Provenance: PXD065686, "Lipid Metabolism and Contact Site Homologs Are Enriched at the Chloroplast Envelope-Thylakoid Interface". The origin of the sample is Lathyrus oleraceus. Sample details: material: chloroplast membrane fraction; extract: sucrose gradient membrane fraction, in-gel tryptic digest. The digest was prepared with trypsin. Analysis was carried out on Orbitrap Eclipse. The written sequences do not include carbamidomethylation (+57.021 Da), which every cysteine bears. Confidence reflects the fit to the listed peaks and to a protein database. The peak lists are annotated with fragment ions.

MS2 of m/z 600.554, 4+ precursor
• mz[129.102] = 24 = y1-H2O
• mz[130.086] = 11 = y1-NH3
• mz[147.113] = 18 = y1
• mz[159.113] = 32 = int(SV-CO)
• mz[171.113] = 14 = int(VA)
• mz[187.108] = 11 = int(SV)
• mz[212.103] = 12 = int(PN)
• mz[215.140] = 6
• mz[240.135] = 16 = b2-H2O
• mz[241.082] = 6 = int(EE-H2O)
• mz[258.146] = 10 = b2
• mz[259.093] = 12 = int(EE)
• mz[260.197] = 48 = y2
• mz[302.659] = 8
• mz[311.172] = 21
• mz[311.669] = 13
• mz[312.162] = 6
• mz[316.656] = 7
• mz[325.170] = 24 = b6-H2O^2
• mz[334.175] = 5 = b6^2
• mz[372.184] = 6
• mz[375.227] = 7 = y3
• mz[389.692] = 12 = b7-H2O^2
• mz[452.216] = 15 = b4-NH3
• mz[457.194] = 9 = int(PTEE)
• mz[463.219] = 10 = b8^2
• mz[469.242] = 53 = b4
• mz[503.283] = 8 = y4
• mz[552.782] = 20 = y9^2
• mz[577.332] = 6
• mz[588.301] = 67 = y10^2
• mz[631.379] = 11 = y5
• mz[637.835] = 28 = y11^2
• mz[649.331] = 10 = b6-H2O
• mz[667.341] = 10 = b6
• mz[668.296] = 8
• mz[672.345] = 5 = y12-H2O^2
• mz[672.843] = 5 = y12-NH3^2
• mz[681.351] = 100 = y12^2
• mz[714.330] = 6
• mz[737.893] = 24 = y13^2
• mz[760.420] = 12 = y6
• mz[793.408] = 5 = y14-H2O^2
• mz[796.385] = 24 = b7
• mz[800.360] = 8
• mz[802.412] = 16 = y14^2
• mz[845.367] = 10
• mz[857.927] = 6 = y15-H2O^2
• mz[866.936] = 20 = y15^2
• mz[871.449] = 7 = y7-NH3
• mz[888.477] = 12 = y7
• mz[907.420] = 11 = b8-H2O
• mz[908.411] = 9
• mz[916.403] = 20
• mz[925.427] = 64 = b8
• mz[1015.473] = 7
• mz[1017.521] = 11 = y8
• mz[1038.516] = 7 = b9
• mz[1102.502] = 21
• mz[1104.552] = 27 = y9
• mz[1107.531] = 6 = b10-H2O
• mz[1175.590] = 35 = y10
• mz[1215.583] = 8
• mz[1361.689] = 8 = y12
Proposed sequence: KEPNPTEEISVASEQEKQDIK 99%
Molecular formula: C101H167N27O40; Matched intensity: 84%; Protein: Sec-independent protein translocase protein TATA, chloroplastic (KIW84_063943, A0A9D5AAD6); Precursor neutral mass: 2398.187 Da